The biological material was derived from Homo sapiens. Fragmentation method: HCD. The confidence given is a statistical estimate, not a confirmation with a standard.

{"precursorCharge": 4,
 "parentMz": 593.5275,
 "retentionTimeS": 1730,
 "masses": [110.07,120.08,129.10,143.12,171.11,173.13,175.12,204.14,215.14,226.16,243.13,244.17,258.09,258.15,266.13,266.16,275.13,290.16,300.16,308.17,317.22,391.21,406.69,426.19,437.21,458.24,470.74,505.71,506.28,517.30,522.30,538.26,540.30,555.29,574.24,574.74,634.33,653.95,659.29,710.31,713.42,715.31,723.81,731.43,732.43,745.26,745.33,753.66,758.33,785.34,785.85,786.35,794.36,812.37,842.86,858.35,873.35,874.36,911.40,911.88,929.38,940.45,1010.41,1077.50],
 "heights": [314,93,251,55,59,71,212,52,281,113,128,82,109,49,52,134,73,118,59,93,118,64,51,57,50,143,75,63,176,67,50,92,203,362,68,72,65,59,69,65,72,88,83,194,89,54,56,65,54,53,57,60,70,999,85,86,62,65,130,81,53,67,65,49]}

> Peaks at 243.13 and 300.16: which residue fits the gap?
The difference is 57.03, which corresponds to glycine (G), residue mass 57.02.

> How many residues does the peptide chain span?
20 residues long.

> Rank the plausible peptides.
LEGLHHDGQFC(cam)HKPC(cam)PPGER
Confidence: 99%
Other candidates: none

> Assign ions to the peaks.
imm. H 110.07
imm. F 120.08
internal-GL-CO 143.12
internal-GL 171.11
y1 175.12
a2 215.14
internal-KP 226.16
b2 243.13
internal-PC(cam) 258.09
internal-HK 266.16
internal-HH 275.13
b3 300.16
internal-GLH 308.17
y7²⁺ 406.69
internal-C(cam)HK 426.19
internal-EGLH 437.21
y4 458.24
y8²⁺ 470.74
y5-NH3 538.26
y5 555.29
y18³⁺ 710.31
y6 715.31
y7-H2O 794.36
y7 812.37
y14²⁺ 842.86
y15²⁺ 911.40

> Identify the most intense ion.
Ion: y7. m/z: 812.37. Corresponds to the last 7 residues (PCPPGER), charge 1+.